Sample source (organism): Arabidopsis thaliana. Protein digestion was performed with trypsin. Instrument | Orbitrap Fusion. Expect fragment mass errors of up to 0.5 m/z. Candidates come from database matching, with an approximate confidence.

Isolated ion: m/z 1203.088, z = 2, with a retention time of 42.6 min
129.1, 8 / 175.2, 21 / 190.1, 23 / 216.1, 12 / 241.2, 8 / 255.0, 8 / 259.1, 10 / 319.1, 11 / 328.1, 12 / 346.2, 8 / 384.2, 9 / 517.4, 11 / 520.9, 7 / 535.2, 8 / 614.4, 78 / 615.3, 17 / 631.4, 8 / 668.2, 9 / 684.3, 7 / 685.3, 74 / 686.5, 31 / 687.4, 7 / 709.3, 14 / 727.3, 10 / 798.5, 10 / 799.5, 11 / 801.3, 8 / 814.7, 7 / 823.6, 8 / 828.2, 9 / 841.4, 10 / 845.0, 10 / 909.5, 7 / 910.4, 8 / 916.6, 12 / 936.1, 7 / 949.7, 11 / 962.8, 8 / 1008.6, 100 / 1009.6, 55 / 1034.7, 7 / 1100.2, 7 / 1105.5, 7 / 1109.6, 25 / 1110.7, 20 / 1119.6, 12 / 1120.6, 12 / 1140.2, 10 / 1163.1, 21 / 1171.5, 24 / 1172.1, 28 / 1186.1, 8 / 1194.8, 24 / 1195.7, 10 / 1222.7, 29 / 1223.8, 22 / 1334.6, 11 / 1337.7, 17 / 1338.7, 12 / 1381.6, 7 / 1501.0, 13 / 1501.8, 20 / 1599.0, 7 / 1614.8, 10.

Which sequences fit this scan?
[Acetyl]-M[Oxidation]EESKQNYDLTPLIAPNLDR
Estimated probability: 99%
Other contenders: none in contention

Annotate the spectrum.
175.2 y1; 190.1 b1; 319.1 b2; 517.4 y4; 535.2 b4; 614.4 y5; 615.3 y5+i; 685.3 y6; 686.5 y6+i; 798.5 y7; 1008.6 y9; 1009.6 y9+i; 1109.6 y10; 1110.7 y10+i; 1222.7 y11; 1223.8 y11+i; 1337.7 y12; 1338.7 y12+i; 1614.8 y14